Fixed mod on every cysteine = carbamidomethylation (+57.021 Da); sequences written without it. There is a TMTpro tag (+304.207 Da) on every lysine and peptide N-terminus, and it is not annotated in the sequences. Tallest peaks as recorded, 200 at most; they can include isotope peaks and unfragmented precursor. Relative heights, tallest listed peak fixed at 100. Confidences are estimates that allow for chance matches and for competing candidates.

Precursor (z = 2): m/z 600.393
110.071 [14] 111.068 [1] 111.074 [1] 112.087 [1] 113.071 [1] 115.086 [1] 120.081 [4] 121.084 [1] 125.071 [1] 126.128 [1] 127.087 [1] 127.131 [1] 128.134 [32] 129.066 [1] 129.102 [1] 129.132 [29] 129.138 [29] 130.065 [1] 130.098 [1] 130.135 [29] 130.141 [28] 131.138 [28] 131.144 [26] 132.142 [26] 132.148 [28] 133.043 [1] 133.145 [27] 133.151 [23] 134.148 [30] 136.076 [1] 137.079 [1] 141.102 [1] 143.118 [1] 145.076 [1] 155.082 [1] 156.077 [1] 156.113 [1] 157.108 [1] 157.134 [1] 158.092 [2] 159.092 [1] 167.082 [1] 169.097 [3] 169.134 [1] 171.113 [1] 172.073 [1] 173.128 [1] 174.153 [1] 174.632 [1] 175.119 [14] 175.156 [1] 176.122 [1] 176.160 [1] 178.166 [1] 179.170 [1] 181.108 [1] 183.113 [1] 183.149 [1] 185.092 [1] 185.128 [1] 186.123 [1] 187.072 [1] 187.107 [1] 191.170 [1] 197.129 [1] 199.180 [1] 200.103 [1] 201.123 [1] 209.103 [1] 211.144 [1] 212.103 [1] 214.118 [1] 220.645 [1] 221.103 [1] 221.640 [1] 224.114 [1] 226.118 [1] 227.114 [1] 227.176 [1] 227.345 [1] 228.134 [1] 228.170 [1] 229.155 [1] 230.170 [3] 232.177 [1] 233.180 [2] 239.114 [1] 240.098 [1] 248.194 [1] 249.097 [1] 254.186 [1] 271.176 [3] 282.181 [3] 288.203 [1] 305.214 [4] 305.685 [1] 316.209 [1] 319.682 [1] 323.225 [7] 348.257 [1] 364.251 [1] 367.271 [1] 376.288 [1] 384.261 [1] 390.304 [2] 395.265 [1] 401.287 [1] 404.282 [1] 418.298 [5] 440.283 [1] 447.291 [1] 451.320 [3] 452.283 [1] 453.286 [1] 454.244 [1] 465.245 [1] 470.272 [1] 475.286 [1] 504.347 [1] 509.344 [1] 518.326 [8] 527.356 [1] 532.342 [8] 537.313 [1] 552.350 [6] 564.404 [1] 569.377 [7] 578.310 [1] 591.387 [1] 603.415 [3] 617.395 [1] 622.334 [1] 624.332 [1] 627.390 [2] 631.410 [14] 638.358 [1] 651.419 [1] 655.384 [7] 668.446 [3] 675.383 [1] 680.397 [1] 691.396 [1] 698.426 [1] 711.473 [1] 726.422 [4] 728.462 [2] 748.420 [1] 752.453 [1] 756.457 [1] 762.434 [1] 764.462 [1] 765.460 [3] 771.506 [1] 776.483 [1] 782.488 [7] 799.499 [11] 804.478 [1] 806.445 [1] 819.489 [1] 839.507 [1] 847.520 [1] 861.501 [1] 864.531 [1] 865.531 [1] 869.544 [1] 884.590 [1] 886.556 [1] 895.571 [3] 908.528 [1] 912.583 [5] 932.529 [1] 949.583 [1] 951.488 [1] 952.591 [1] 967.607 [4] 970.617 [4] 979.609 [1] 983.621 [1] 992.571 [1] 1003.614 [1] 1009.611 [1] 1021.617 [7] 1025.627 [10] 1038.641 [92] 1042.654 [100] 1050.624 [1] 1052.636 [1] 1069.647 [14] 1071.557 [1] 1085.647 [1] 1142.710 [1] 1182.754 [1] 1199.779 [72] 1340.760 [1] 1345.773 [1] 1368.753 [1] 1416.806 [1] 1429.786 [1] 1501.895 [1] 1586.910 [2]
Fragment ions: 175.119 y1; 288.203 y2; 401.287 y3; 569.377 y5; 668.446 y6; 782.488 y7; 418.298 b1; 532.342 b2; 631.410 b3; 728.462 b4; 799.499 b5; 912.583 b6; 157.108 y1-H2O; 158.092 y1-NH3; 271.176 y2-NH3; 384.261 y3-NH3; 552.350 y5-NH3; 651.419 y6-NH3; 765.460 y7-NH3; 390.304 a1; 504.347 a2; 603.415 a3; 771.506 a5; 884.590 a6; 591.387 p-H2O^2+; 1199.779 p; 282.181 internal PAI; 395.265 internal PAIL; 112.087 Imm-R-NH3; 305.214 cleaved tag; 126.128 reporter ion; 127.131 reporter ion; 128.134 reporter ion; 129.132 reporter ion; 129.138 reporter ion; 130.135 reporter ion; 130.141 reporter ion; 131.138 reporter ion; 131.144 reporter ion; 132.142 reporter ion; 132.148 reporter ion; 133.145 reporter ion; 133.151 reporter ion; 134.148 reporter ion; 176.122 y1 iso1
Likeliest peptide: LNVPAILR [very strong, 99%]
Modifications: only the fixed ones | Calculated monoisotopic mass: 1198.7722 Da | Cleavages seen: 7 of 7 | Source protein: PHD finger protein 14 (Phf14, A0A0G2K7P2) | Residues: 686-693 | Residues the ladder does not order: none

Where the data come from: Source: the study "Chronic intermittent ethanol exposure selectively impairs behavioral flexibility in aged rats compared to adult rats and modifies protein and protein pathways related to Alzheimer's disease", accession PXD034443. Organism: Rattus norvegicus. Experimental condition: material: hippocampus; time: aged (70 weeks old at start); tmt mix: ethanol gavage and water gavage rats; fraction: 5. Enzyme used for proteolysis: trypsin. Instrument of acquisition: Q Exactive HF.